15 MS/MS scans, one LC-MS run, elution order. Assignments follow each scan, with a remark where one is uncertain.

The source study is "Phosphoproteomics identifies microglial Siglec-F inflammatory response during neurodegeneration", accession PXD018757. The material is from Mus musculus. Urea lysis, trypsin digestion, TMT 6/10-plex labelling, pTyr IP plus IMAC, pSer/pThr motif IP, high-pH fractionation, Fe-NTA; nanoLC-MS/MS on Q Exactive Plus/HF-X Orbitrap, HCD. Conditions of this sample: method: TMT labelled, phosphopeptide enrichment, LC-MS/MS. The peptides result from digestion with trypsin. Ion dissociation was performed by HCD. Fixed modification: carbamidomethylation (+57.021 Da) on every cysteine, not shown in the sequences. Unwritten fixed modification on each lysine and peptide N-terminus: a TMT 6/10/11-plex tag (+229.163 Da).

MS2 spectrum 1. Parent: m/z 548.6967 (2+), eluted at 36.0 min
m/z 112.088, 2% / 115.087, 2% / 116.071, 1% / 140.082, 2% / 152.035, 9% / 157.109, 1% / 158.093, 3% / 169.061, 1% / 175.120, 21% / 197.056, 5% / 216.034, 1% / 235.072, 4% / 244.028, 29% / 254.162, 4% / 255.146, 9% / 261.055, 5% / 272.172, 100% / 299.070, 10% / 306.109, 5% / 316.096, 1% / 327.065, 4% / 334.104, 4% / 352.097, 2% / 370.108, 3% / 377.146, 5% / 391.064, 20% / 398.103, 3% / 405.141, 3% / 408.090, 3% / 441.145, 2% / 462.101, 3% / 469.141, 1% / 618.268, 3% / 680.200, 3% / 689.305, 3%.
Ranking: unknown

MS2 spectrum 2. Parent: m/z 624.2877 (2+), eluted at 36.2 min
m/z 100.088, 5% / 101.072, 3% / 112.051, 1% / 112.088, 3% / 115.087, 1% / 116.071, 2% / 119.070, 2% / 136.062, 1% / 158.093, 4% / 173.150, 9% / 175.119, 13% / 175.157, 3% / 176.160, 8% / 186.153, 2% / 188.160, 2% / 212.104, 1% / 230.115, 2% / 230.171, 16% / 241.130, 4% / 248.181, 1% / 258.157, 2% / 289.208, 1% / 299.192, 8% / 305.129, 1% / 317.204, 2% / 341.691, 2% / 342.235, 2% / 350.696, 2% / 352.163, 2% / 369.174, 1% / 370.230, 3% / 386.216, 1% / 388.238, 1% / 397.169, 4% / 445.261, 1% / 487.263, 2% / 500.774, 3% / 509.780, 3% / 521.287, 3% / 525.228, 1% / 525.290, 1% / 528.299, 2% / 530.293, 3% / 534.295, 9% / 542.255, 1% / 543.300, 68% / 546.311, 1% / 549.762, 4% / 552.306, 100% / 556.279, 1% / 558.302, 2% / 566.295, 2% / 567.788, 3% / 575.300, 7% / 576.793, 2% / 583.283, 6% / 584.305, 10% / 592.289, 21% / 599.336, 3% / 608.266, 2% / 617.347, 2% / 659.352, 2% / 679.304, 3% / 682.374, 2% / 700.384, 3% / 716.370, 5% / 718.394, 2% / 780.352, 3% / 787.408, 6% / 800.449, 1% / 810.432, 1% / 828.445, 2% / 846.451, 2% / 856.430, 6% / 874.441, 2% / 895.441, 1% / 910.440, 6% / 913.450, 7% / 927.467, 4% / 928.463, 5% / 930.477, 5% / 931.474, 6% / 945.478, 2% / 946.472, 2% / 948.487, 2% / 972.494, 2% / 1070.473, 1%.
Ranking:
1. SAGTAT(ph)QM(ox)R, probability 60%
2. S(ph)AGTATQM(ox)R, probability 15%
3. SAGT(ph)ATQM(ox)R, probability 10%
Matched peaks for the leading candidate:
175.12  y1
317.20  b1
388.24  b2
445.26  b3
546.31  b4
617.35  b5
158.09  y1-NH3
258.16  y2-CH4SO
305.13  y2-NH3
386.22  y3-CH4SO
370.23  b2-H2O
528.30  b4-H2O
599.34  b5-H2O
700.38  b6-H3PO4
780.35  b6-H2O
828.45  b7-H3PO4
289.21  a1
575.30  p-H3PO4^2
592.29  p-CH4SO^2
101.07  imm. Q
112.09  imm. R-NH3
230.17  tag ion

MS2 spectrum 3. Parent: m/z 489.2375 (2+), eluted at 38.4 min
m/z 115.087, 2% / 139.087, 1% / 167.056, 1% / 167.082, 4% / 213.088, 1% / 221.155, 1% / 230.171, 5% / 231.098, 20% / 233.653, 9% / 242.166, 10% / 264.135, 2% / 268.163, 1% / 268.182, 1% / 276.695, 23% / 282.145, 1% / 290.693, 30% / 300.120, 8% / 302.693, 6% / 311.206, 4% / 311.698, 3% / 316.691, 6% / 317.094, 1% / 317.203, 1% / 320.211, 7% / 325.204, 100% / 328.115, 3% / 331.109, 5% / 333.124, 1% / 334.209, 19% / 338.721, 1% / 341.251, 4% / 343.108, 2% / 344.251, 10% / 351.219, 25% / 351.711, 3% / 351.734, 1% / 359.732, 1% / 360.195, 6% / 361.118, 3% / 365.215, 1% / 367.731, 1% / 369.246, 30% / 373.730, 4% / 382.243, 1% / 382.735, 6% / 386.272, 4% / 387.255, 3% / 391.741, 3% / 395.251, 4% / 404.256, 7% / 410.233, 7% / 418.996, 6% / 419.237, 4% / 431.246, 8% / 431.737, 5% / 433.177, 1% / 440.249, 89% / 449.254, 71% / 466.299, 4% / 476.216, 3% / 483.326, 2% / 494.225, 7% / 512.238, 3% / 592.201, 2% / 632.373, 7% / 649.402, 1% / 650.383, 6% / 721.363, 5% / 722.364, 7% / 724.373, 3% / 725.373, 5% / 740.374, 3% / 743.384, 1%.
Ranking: no peptide assigned

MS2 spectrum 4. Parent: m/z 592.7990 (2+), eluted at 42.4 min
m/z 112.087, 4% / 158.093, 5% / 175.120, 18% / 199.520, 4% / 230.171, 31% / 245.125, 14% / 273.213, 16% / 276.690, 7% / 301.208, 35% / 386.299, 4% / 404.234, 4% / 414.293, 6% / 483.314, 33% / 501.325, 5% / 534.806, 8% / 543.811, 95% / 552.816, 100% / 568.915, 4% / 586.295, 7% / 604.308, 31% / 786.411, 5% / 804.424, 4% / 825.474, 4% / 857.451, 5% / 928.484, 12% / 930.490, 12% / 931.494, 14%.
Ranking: unassigned

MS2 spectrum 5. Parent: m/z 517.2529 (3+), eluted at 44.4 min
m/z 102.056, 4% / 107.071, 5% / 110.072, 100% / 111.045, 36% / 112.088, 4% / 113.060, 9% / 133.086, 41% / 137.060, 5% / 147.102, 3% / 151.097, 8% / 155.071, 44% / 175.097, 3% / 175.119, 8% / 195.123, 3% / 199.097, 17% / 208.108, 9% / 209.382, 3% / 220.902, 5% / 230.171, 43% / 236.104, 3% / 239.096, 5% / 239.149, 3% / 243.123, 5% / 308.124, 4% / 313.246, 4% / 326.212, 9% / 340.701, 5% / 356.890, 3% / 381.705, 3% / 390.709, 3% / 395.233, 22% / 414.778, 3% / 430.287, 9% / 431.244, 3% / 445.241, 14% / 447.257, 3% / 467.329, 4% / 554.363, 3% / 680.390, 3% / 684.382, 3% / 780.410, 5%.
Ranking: unassigned

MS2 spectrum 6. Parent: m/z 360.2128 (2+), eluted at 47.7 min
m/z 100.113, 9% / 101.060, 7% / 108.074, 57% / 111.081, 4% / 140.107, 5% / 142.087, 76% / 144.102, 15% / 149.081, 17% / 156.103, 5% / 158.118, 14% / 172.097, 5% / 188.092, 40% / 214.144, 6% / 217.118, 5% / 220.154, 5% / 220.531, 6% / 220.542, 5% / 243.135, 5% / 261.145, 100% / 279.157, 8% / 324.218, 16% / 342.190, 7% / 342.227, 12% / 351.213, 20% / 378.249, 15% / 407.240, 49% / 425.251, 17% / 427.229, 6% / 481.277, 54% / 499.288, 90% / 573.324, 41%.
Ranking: unassigned

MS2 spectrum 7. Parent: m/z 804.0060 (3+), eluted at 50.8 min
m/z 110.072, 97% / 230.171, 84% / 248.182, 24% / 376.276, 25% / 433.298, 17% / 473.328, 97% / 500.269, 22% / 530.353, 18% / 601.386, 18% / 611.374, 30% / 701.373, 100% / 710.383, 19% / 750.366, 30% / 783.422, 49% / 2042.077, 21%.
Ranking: unidentified

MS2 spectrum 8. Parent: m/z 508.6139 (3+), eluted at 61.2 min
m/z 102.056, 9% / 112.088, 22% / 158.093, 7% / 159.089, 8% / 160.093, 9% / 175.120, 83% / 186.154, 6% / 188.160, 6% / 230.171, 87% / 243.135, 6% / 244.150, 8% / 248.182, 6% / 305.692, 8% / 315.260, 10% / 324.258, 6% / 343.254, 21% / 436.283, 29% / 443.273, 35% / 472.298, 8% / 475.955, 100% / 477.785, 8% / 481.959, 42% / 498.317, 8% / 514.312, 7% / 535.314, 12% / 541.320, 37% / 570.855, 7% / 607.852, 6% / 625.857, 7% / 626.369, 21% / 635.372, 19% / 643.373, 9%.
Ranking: unknown

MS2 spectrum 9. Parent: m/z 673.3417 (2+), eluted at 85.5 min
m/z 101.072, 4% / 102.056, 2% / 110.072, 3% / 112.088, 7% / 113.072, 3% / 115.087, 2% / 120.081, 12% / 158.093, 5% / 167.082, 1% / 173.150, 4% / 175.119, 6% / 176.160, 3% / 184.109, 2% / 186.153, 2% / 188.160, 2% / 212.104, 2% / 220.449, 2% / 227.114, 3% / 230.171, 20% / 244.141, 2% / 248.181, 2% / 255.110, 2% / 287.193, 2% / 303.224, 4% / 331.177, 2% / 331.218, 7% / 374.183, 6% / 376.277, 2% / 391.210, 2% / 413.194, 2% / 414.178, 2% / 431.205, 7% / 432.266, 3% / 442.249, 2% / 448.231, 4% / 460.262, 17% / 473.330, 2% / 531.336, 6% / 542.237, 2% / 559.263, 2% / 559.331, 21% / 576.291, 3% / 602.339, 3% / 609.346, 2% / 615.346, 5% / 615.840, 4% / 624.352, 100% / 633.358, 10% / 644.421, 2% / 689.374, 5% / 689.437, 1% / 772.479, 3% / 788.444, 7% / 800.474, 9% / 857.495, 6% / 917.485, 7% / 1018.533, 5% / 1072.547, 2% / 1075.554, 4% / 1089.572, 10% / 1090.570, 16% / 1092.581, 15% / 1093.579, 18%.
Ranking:
1. TEVLQGFS(ph)R, probability 99%
Mods: phosphorylation on S8
Explained intensity: 63%
Cleavages seen: 6 of 8
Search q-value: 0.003
Matched peaks:
175.12  y1
331.22  b1
460.26  b2
559.33  b3
800.47  b5
857.50  b6
158.09  y1-NH3
244.14  y2-H3PO4
391.21  y3-H3PO4
448.23  y4-H3PO4
576.29  y5-H3PO4
689.37  y6-H3PO4
788.44  y7-H3PO4
917.49  y8-H3PO4
442.25  b2-H2O
303.22  a1
432.27  a2
531.34  a3
772.48  a5
624.35  p-H3PO4^2
101.07  imm. Q
102.06  imm. E
112.09  imm. R-NH3
120.08  imm. F
230.17  tag ion

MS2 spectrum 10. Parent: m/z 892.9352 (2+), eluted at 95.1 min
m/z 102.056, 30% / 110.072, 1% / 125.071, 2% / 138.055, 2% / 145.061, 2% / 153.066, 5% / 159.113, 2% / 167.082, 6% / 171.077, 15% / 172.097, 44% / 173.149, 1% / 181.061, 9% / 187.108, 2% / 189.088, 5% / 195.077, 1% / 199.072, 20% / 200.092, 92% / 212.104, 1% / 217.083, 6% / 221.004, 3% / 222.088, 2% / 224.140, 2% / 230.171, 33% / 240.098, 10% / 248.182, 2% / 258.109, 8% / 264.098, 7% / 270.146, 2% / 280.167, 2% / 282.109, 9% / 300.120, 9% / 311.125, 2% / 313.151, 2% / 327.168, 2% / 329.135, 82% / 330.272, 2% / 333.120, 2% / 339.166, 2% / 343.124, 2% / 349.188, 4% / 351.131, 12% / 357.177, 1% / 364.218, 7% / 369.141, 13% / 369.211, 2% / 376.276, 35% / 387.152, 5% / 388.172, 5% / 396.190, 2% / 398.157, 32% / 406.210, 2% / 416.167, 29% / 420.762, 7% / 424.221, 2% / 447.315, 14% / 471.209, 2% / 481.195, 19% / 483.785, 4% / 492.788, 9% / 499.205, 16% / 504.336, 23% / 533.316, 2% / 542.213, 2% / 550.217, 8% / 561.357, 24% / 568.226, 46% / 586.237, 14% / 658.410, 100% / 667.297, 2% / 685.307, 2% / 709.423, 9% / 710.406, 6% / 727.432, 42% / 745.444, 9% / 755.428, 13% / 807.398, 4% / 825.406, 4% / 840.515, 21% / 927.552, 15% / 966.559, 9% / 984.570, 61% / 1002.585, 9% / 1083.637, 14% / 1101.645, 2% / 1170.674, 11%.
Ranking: no reliable match

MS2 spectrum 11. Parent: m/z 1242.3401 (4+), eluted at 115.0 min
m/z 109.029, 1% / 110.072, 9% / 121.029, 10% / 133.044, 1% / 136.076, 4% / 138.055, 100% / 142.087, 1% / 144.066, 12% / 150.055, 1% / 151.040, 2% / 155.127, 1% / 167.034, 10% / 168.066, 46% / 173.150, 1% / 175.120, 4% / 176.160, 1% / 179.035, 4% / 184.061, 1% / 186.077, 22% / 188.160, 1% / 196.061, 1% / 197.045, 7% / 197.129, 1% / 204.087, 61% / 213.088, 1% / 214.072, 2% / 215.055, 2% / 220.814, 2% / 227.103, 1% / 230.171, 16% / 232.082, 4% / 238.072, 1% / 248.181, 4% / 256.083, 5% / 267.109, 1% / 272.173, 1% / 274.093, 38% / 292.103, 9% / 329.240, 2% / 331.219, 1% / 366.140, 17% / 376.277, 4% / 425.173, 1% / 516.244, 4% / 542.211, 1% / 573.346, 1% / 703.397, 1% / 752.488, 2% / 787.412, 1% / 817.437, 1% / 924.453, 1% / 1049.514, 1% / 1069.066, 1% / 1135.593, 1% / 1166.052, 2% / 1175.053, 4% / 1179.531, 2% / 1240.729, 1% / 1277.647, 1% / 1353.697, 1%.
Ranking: no confident match

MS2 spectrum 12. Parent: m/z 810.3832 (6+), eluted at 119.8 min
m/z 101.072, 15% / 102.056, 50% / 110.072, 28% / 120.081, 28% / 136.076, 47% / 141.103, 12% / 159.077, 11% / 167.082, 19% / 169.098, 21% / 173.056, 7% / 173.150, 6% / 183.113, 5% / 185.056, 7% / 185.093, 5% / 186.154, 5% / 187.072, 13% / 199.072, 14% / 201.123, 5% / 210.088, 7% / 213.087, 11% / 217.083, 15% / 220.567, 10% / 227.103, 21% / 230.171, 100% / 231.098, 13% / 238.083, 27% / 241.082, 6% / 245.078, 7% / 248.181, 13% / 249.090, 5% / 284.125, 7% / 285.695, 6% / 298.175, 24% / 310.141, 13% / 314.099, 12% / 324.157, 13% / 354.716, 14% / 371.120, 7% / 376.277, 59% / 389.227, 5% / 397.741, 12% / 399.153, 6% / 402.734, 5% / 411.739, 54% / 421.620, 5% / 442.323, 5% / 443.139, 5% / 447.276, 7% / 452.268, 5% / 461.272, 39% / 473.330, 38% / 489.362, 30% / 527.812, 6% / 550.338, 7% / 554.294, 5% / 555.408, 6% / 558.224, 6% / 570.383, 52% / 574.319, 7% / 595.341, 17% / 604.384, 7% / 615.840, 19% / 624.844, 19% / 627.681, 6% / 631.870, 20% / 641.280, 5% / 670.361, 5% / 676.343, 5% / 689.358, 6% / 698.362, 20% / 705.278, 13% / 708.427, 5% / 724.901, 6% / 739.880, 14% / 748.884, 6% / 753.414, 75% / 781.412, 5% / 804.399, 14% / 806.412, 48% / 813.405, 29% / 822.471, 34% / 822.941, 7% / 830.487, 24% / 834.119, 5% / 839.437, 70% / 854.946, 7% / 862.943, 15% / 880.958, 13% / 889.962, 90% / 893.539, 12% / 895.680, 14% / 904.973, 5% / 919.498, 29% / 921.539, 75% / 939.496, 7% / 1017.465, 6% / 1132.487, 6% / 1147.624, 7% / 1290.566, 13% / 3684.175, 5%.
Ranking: unknown

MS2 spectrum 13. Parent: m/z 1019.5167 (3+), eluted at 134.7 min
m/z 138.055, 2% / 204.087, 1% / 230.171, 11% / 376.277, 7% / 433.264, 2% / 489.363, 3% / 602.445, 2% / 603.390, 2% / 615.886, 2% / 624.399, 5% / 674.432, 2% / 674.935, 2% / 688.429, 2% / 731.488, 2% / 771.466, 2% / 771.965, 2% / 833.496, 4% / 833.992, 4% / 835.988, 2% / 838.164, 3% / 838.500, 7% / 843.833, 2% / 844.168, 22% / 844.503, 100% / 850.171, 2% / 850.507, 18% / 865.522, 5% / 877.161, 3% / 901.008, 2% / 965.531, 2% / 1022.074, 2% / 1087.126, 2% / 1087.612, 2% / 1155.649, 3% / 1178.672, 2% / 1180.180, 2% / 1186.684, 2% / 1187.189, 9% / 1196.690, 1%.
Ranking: no reliable match

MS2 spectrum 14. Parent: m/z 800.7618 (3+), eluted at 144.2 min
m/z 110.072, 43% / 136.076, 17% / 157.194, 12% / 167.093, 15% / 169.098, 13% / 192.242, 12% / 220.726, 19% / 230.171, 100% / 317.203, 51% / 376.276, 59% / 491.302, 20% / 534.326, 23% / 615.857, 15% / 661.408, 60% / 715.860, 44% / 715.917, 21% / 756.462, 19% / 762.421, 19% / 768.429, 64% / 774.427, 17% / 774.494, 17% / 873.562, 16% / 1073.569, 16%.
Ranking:
1. SMAKPEELDS(ph)LIGDK, probability 80%
Matched peaks:
376.28  y1
491.30  y2
661.41  y4
774.49  y5
317.20  b1
230.17  tag ion

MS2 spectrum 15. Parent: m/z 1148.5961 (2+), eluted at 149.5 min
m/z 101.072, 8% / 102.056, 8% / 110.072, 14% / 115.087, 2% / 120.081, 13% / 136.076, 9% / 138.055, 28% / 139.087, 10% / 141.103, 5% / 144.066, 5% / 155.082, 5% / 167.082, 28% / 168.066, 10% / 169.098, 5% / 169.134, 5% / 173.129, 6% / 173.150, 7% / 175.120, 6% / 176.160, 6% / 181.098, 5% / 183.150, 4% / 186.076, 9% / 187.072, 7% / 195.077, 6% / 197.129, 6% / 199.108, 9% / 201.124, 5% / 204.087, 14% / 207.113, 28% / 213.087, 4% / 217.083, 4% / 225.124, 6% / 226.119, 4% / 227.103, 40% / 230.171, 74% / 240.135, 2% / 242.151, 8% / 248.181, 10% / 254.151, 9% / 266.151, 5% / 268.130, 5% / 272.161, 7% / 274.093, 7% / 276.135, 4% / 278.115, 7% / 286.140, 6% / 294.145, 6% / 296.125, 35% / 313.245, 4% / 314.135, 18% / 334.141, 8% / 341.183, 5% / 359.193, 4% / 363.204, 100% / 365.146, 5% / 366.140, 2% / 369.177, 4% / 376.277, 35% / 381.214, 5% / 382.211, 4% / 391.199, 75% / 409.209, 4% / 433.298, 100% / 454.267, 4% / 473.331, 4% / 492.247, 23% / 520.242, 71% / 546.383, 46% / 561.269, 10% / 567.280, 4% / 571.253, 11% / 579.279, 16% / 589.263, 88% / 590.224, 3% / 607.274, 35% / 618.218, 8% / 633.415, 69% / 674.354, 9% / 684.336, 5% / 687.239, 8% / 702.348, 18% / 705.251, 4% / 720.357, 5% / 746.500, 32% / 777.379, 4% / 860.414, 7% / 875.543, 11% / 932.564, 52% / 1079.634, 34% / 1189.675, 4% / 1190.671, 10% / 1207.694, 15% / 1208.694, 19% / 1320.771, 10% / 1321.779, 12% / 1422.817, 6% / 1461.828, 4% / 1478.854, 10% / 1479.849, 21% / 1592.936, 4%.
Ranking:
1. LREM(ox)QS(ph)FFGLEVTGK, probability 55%
Matched peaks:
376.28  y1
433.30  y2
633.42  y4
875.54  y6
932.56  y7
1079.63  y8
1208.69  y9-H2O
101.07  imm. Q
102.06  imm. E
120.08  imm. F
230.17  tag ion